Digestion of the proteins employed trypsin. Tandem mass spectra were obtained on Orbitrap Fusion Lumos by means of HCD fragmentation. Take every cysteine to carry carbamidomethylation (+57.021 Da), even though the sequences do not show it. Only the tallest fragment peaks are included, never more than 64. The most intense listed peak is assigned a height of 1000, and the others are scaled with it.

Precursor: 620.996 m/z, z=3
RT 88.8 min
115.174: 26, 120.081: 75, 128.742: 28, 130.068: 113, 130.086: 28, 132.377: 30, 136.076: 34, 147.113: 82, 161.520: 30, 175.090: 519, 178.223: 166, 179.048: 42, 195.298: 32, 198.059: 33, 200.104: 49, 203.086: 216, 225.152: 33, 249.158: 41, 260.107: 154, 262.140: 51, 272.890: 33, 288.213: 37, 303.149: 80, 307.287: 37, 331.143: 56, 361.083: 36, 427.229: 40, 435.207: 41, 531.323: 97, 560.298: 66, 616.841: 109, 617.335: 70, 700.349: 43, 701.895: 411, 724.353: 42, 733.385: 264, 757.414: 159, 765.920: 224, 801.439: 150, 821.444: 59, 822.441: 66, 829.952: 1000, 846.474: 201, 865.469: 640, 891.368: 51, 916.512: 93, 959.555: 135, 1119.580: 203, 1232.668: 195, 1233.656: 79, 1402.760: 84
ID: MAGAQGLLCLLSDRIDK (very high)
Bonds covered: 13 of 16
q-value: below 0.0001
Neutral mass: 1859.966 Da
Residues the ladder does not order: G6-L7, S12-D13, R14-I15
Matched peaks:
147.113	y1
262.140	y2
531.323	y4
733.385	y6
846.474	y7
959.555	y8
1119.580	y9
560.298	y9^2+
1232.668	y10
616.841	y10^2+
1402.760	y12
701.895	y12^2+
765.920	y13^2+
801.439	y14^2+
829.952	y15^2+
865.469	y16^2+
203.086	b2
260.107	b3
331.143	b4
130.086	y1-17
757.414	y13-17^2+
821.444	y15-17^2+
175.090	a2
303.149	a4
200.104	int AQ